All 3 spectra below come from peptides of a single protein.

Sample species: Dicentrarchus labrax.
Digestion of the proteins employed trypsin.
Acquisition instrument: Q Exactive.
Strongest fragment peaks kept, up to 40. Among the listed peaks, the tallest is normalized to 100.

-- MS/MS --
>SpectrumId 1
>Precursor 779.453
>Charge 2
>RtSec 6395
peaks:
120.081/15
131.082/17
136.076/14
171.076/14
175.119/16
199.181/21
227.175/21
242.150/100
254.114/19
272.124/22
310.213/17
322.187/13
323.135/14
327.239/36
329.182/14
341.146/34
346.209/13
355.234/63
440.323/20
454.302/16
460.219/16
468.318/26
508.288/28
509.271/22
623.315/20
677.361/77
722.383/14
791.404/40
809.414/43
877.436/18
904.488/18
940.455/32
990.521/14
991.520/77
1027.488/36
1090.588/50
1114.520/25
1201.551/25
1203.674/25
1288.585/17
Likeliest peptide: AGIILVSLNPAYQAK (confidence 99%)
Assigned peaks: 346.209 = y3, 509.271 = y4, 677.361 = y6, 791.404 = y7, 904.488 = y8, 991.520 = y9, 1090.588 = y10, 1203.674 = y11, 242.150 = b3, 355.234 = b4, 468.318 = b5, 329.182 = y3-NH3, 327.239 = a4, 440.323 = a5, 199.181 = internal II-CO, 227.175 = internal II, 460.219 = internal PAYQ, 136.076 = immonium Y

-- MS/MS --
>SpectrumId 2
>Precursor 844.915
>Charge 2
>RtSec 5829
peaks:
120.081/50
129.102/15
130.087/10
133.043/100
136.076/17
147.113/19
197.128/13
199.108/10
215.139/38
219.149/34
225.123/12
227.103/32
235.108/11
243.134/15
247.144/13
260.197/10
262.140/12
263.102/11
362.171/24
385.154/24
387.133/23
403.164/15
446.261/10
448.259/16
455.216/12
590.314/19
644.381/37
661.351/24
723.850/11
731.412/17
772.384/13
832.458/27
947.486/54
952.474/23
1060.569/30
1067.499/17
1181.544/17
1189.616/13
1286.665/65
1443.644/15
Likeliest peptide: EIC(+57.02)PEIDTSPVGMIK (confidence 99%)
Assigned peaks: 147.113 = y1, 260.197 = y2, 448.259 = y4, 644.381 = y6, 731.412 = y7, 832.458 = y8, 947.486 = y9, 1060.569 = y10, 1189.616 = y11, 1286.665 = y12, 723.850 = y13²⁺, 243.134 = b2, 403.164 = b3, 129.102 = y1-H2O, 130.087 = y1-NH3, 225.123 = b2-H2O, 385.154 = b3-H2O, 215.139 = a2, 197.128 = internal PV, 199.108 = internal PE-CO, 227.103 = internal PE, 387.133 = internal C(+57.02)PE, 455.216 = internal PEID, 133.043 = immonium C(cam)

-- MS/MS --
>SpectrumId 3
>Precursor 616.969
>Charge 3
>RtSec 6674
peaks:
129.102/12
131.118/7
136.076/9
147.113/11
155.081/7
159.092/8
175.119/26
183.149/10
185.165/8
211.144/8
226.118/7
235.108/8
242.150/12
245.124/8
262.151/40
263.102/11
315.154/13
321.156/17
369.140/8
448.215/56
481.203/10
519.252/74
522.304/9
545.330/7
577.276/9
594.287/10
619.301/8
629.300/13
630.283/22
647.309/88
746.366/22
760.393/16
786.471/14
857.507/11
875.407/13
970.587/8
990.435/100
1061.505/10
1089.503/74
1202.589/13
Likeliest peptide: (-17.03)-QPGMLHVEDVIQAGESR (confidence 99%)
Assigned peaks: 175.119 = y1, 262.151 = y2, 448.215 = y4, 519.252 = y5, 760.393 = y7, 746.366 = b7, 875.407 = b8, 990.435 = b9, 1089.503 = b10, 1202.589 = b11, 245.124 = y2-NH3, 629.300 = y6-H2O, 315.154 = y6-H2O²⁺, 1061.505 = a10, 155.081 = internal PG, 242.150 = internal IQ, 481.203 = internal HVED

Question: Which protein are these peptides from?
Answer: Medium-chain acyl-CoA ligase ACSF2, mitochondrial (LOC127356503, A0A8P4KM20).

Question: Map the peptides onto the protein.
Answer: AGIILVSLNPAYQAK (165-179), EICPEIDTSPVGMIK (210-224), QPGMLHVEDVIQAGESR (241-257).

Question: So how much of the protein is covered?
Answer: They cover 47 of 624 residues (8%).